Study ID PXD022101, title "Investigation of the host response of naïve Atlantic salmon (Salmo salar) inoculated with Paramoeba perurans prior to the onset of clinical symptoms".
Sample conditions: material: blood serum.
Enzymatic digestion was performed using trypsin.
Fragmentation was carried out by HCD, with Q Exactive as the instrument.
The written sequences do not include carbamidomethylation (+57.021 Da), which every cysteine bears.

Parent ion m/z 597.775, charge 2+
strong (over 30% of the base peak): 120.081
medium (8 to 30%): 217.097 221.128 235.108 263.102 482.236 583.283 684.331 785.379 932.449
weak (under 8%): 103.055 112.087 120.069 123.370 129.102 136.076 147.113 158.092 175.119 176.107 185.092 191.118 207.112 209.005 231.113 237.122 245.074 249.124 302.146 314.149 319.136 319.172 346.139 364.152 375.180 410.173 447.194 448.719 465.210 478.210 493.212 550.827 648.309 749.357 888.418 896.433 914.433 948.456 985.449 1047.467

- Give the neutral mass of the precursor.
  A neutral mass of 1193.535 Da follows from (m/z − 1.00728) × 2.

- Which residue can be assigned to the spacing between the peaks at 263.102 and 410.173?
  Here the gap is 147.071, a match for phenylalanine (F) with its residue mass of 147.068.

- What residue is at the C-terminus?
  R, that is, arginine.

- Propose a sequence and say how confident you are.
  FDFTTTYGSR
Confidence in the match: 99%

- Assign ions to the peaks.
  112.09 [R-NH3 immonium], 120.08 [F immonium], 136.08 [Y immonium], 158.09 [y1-NH3], 175.12 [y1], 221.13 [int(FT-CO)], 231.11 [int(FT-H2O)], 235.11 [a2], 249.12 [int(FT)], 263.10 [b2], 302.15 [y3-NH3], 319.17 [y3], 346.14 [int(DFT-H2O)], 364.15 [int(DFT)], 410.17 [b3], 465.21 [y4-NH3], 482.24 [y4], 493.21 [b4-H2O], 583.28 [y5], 684.33 [y6], 785.38 [y7], 914.43 [y8-H2O], 932.45 [y8], 1047.47 [y9]

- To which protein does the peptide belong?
  Fibronectin (LOC106593628, A0ABM3D583), residues 705 to 714.

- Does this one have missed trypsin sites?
  The peptide contains none.